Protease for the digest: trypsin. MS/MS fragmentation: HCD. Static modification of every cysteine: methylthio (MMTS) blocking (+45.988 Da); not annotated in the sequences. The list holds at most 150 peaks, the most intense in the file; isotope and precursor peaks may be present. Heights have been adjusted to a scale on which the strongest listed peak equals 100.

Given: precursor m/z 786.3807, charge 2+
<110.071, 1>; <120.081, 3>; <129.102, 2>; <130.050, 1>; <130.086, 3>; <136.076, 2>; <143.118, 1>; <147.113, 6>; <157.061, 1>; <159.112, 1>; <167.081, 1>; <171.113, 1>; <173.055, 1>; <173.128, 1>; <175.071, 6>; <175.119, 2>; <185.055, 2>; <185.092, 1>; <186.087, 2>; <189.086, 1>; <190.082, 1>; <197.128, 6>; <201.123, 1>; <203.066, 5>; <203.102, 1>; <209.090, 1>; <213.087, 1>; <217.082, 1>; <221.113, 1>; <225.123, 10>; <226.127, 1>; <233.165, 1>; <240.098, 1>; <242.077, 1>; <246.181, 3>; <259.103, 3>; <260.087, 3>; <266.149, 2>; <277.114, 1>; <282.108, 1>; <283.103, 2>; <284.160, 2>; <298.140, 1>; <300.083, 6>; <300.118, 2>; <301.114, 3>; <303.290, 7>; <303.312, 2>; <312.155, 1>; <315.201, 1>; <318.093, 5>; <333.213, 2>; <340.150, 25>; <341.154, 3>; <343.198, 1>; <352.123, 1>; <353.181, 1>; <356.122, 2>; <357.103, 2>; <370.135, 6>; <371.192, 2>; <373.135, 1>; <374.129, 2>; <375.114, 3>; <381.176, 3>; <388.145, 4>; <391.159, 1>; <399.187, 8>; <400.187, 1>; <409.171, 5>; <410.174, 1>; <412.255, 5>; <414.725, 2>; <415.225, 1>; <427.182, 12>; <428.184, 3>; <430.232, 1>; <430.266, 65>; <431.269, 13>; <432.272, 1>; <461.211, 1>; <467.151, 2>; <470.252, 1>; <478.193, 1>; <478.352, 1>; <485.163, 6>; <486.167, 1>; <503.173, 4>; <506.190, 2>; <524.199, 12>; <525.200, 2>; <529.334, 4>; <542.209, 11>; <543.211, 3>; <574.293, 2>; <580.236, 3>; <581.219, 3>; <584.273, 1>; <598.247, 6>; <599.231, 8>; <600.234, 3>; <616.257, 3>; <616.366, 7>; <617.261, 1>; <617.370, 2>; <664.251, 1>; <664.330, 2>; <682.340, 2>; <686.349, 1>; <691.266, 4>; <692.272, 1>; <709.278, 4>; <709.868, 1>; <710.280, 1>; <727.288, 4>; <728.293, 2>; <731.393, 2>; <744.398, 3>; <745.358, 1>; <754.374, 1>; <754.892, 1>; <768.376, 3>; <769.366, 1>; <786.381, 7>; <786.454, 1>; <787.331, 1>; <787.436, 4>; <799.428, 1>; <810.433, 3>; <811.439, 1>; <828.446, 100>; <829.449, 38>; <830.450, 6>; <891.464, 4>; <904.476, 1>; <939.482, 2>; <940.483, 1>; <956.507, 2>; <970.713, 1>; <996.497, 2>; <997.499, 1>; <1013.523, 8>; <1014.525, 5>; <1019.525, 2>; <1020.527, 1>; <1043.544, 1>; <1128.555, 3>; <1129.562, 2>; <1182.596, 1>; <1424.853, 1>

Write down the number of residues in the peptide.
Length: 15 residues.

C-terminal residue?
Lysine (K)

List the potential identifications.
1) QLDSDGQPDSVPSVK, probability 99%

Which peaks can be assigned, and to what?
y1-H2O (129.102); y1-NH3 (130.086); y1 (147.113); int PS-H2O (167.081); int DG (173.055); int DS-CO (175.071); int DS-H2O (185.055); int PS (185.092); int GQ (186.087); int VP (197.128); int DS (203.066); int PD (213.087); b2-NH3 (225.123); b2-NH3 iso1 (226.127); int SDG-H2O (242.077); y2 (246.181); int SDG (260.087); int SVP-H2O (266.149); int PDS-H2O (282.108); int SVP (284.160); int DSD-H2O (300.083); int PDS (300.118); int DGQ (301.114); y3-H2O (315.201); int DSD (318.093); y3 (333.213); b3-NH3 (340.150); b3-NH3 iso1 (341.154); int SVPS (371.192); int DSDG (375.114); int SDGQ (388.145); int PDSV (399.187); int PDSV iso1 (400.187); y4-H2O (412.255); y8++ (414.725); y8++ iso1 (415.225); b4-NH3 (427.182); b4-NH3 iso1 (428.184); y4 (430.266); y4 iso1 (431.269); y4 iso2 (432.272); y5 (529.334); b5-NH3 (542.209); b5-NH3 iso1 (543.211); b6-H2O (598.247); b6-NH3 (599.231); b6-NH3 iso1 (600.234); b6 (616.257); y6 (616.366); b6 iso1 (617.261); y6 iso1 (617.370); b7-NH3 (727.288); b7-NH3 iso1 (728.293); y7 (731.393); prec++ (786.381); y8-H2O (810.433); y8-H2O iso1 (811.439); y8 (828.446); y8 iso1 (829.449); y8 iso2 (830.450); y9-NH3 (939.482); y9-NH3 iso1 (940.483); y9 (956.507); y10-NH3 (996.497); y10-NH3 iso1 (997.499); y10 (1013.523); y10 iso1 (1014.525); y11 (1128.555); y11 iso1 (1129.562)

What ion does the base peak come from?
Identity of m/z 828.446: y8 - the last 8 residues (PDSVPSVK), charge 1+.